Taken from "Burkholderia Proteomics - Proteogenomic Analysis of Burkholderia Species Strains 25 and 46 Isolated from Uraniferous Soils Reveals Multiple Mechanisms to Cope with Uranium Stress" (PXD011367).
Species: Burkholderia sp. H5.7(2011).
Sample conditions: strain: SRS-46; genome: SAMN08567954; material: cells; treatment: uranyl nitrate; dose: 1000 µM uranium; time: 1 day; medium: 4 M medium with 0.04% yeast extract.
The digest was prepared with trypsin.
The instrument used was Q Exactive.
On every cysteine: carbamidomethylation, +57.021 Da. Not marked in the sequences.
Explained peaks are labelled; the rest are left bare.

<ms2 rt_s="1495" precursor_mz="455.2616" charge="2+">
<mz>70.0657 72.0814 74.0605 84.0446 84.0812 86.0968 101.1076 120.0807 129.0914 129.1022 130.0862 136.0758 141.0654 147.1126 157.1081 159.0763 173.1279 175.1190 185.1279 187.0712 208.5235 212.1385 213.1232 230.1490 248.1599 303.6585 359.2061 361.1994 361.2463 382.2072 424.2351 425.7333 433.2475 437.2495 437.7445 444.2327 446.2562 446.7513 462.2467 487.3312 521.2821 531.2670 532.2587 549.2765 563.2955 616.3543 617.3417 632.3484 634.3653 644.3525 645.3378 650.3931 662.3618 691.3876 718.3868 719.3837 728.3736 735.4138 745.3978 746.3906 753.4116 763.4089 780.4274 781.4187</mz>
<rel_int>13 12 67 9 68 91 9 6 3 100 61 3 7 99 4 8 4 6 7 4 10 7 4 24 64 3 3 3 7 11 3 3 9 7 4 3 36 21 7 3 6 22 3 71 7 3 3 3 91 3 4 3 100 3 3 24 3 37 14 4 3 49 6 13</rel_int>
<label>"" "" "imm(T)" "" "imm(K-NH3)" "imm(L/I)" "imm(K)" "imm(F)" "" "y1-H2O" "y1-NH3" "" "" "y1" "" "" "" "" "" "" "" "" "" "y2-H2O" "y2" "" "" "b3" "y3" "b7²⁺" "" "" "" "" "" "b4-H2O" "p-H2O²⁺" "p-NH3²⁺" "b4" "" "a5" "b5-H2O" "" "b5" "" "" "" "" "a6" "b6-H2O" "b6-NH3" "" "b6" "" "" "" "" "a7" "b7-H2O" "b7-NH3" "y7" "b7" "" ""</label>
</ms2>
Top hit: RGFTSLTK [0.99]
Modified residues: none | Precursor error: +0.7 ppm | Matched intensity: 84% | Bond coverage: 6 of 7 | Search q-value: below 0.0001